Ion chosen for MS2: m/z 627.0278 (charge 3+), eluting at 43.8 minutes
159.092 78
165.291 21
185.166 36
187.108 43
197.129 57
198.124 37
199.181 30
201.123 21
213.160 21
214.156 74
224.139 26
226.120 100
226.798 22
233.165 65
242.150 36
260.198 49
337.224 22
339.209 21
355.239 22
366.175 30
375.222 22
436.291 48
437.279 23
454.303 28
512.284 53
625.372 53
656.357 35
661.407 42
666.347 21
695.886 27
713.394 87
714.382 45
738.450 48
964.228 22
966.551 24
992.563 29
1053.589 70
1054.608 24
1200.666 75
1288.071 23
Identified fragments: 185.166: internal IV-CO, 197.129: internal VP, 198.124: internal PQ-CO, 213.160: internal IV, 214.156: a_2, 224.139: b_2-H2O, 226.120: internal PQ, 242.150: b_2, 260.198: y_2, 337.224: b_3-H2O, 355.239: b_3, 366.175: internal LHD, 375.222: y_3, 436.291: b_4-H2O, 437.279: b_4-NH3, 454.303: b_4, 512.284: y_4, 625.372: y_5, 656.357: y_11-NH3^2, 661.407: b_6-H2O, 713.394: y_12^2, 738.450: y_6, 966.551: y_8, 1053.589: y_9, 1200.666: y_10
Match: QLIVPQFSDIILHDLK (prob. 99%)
Mods: none
Chemical formula: C88H143N21O24
Calculated monoisotopic mass: 1878.0615 Da
Error: +0.0 ppm
Matched intensity: 69%
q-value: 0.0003
Stretches of unproven order: Q1-L2, P5-Q6, D9-I10, L15-K16

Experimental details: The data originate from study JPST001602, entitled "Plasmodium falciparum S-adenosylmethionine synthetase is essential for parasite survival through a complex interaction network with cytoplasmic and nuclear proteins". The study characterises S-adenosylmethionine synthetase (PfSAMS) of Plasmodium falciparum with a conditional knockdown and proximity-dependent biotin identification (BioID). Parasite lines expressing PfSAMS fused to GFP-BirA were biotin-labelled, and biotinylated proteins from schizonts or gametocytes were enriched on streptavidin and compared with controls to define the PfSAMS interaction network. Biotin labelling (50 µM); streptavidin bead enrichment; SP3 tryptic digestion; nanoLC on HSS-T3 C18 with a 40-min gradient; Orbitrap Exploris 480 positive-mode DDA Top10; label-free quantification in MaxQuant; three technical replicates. Peptides were produced with trypsin as the protease. The peptide ions were fragmented by HCD.